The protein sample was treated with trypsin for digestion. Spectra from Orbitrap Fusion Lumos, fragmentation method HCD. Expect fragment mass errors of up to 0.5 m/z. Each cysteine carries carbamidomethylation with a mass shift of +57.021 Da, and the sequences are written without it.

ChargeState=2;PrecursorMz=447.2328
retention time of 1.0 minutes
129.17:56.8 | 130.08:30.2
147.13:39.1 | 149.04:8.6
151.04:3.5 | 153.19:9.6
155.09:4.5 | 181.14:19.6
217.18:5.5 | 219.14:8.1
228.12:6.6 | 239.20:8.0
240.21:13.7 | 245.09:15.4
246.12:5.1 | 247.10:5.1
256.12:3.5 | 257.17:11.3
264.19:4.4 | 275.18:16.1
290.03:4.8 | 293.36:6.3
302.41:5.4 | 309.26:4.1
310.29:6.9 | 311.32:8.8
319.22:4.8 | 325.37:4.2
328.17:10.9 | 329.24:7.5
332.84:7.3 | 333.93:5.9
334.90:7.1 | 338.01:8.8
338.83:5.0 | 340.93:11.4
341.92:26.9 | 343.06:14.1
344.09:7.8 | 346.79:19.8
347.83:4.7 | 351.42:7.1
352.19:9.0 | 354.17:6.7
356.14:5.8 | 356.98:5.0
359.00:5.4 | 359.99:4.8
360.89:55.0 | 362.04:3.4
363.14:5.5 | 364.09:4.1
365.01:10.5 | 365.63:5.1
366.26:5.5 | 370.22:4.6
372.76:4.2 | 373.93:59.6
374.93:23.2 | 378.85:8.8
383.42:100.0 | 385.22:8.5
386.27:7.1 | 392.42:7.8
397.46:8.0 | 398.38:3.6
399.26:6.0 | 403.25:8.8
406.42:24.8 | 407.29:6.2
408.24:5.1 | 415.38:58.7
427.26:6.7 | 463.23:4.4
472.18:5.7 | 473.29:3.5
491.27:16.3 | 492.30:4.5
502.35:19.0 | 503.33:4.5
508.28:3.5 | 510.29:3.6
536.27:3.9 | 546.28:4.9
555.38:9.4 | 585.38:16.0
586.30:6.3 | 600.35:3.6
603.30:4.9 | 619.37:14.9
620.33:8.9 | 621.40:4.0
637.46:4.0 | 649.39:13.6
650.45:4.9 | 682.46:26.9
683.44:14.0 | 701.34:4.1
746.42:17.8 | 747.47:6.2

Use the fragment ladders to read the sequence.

The uncharged mass of the precursor at m/z 447.2328 (2+) is 892.451 Da.

y ladder from the C-terminus, baseline water + proton = 19.018:
y1 147.13: +128.11 = K/Q
y2 275.18: +128.05 = K/Q
y3 403.25: +128.07 = K/Q
y4 502.35: +99.10 = V
y5 649.39: +147.04 = possibly F, or M(+15.99)
y6 746.42: +97.03 = P
Delta mass, final y ion to intact peptide (MH+): 147.04 = possibly F, or M(+15.99)

In the b series, reading runs from the N-terminus and begins at a proton (1.007):
b2 245.09: +244.08 = a gap (could be D + E, or F + P, or L/I + M, or M(+15.99) + P, in either order)
b4 491.27: +246.18 = a gap (could be D + M, or F + V, or M(+15.99) + V, in either order)
b5 619.37: +128.10 = K/Q
The last b ion falls 256.08 short of MH+ minus water, which corresponds to possibly K/Q + K/Q

That gives [147.04 Da]P[147.04 Da]V(K/Q)(K/Q)(K/Q); these steps do not settle the rest.

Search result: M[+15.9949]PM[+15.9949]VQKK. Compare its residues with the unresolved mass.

M[+15.9949] weighs 147.035, for the gap of 147.04.
M[+15.9949] weighs 147.035, for the gap of 147.04.
The peptide's calculated mass is 892.451 Da.

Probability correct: 99%
Fragment assignments:
y1-H2O	129.17
y1	147.13
a2	217.18
b2	245.09
y2-H2O	257.17
y2	275.18
y6^2	373.93
y3-H2O	385.22
y3	403.25
b4	491.27
b4 M+1	492.30
y4	502.35
y4 M+1	503.33
b5	619.37
y5	649.39
y5 M+1	650.45
y6	746.42